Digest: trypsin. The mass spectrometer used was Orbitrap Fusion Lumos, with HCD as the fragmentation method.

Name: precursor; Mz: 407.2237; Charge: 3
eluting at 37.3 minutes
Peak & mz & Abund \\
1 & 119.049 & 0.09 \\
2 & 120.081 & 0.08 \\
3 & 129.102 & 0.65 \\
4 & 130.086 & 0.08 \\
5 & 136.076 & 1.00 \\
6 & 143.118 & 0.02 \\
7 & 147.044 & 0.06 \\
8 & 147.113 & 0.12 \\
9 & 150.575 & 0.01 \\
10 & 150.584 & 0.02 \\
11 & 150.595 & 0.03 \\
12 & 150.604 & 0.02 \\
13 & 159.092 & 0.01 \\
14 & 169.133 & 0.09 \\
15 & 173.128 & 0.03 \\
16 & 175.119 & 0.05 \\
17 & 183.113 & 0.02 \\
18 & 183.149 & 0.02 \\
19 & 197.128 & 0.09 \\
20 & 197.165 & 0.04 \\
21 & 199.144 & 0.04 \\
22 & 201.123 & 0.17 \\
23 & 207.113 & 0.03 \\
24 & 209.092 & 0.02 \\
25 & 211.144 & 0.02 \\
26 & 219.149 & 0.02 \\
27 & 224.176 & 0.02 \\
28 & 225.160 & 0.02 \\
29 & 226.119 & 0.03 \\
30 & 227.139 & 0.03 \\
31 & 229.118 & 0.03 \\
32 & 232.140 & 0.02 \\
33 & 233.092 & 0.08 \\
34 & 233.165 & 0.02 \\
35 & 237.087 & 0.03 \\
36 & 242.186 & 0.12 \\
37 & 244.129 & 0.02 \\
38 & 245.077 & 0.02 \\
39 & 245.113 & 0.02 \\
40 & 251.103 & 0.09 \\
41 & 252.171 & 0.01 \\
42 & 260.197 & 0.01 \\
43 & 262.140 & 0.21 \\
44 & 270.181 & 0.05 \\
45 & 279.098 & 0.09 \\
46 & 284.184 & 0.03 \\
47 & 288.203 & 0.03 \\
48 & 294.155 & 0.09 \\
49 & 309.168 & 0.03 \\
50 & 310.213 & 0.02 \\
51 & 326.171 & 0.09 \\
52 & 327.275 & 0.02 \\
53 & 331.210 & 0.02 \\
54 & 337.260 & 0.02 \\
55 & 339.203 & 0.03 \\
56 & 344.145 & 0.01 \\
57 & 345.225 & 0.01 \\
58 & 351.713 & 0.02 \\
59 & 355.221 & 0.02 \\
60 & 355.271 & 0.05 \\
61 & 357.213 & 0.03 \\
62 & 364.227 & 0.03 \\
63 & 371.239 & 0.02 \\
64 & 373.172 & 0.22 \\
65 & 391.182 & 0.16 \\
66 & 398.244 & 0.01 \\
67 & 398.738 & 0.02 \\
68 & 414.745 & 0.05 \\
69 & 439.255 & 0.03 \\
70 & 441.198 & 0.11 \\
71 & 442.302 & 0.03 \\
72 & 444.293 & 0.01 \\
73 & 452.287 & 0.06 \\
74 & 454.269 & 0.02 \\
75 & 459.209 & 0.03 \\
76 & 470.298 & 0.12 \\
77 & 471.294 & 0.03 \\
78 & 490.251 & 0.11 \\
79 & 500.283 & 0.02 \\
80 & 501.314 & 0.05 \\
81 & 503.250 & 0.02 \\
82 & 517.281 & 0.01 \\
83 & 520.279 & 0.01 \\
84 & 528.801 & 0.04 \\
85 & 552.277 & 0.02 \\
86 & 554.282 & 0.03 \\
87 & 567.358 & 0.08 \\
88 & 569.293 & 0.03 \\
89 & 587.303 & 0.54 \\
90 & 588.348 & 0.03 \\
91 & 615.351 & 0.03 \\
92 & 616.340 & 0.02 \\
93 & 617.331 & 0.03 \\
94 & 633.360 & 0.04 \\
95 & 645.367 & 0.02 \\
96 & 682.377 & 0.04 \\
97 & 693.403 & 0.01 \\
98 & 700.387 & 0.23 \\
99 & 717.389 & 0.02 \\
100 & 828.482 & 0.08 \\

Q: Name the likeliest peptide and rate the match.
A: YDLKLPVEDK
How sure: 0.99

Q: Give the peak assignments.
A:
y1-H2O+: 129.102
y1-NH3+: 130.086
Imm-Y: 136.076
y1+: 147.113
int PV-CO: 169.133
int LP-CO: 183.149
int PV: 197.128
int DL-CO: 201.123
int LP: 211.144
int DL: 229.118
int LK: 242.186
y2-H2O+: 244.129
int ED: 245.077
y2-NH3+: 245.113
a2+: 251.103
y2+: 262.140
b2+: 279.098
y5++: 294.155
int LPV: 310.213
int PVE: 326.171
int VED: 344.145
int LKL: 355.271
int DLK: 357.213
y3-H2O+: 373.172
y3+: 391.182
y7++: 414.745
int LPVE: 439.255
int PVED: 441.198
int DLKL: 470.298
y4+: 490.251
b4-NH3+: 503.250
b4+: 520.279
y9++: 528.801
y5-H2O+: 569.293
y5+: 587.303
b5-H2O+: 615.351
b5-NH3+: 616.340
b5+: 633.360
y6-H2O+: 682.377
y6+: 700.387
y7+: 828.482

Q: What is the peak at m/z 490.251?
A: m/z 490.251 is labelled y4+, which refers to the last 4 residues (VEDK), charge 1+.

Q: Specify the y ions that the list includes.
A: y1, y2, y3, y4, y5, y6, y7 and y9.